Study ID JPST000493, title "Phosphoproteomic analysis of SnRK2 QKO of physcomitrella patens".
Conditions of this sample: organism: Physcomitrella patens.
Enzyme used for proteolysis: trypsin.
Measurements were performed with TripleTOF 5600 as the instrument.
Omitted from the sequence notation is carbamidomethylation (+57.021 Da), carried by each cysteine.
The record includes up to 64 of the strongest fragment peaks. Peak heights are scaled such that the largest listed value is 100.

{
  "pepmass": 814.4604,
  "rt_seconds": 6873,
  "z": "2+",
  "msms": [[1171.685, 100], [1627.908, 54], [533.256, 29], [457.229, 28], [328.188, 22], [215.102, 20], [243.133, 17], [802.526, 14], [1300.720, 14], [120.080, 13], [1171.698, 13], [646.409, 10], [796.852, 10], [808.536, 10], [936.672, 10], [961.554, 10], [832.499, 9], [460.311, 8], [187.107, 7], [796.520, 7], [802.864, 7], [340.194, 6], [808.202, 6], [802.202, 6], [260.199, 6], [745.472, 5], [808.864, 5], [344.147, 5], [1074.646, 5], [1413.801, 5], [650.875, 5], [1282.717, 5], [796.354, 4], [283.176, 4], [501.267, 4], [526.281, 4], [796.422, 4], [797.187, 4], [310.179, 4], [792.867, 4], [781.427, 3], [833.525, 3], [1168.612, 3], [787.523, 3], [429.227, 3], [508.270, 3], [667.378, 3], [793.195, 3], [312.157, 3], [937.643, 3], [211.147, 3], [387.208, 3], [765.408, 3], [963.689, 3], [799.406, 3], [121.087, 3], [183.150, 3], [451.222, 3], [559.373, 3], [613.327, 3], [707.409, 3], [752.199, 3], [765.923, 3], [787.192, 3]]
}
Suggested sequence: DVIEPLESVSVSIIK
Confidence in the match: high
Calculated mass: 1626.9080 Da | Stretches of unproven order: D1-V2, S12-I13, I14-K15
Marked peaks: 1627.908: parent, 457.229: b4, 328.188: b3, 215.102: b2, 1300.720: y12, 1171.698: y11, 646.409: y6, 961.554: y9, 832.499: y8, 460.311: y4, 187.107: a2, 260.199: y2, 745.472: y7, 1074.646: y10, 1413.801: y13, 650.875: y12++, 1282.717: y12-H2O, 796.422: b7, 310.179: b3-H2O, 1168.612: b11, 667.378: b6, 559.373: y5, 707.409: y13++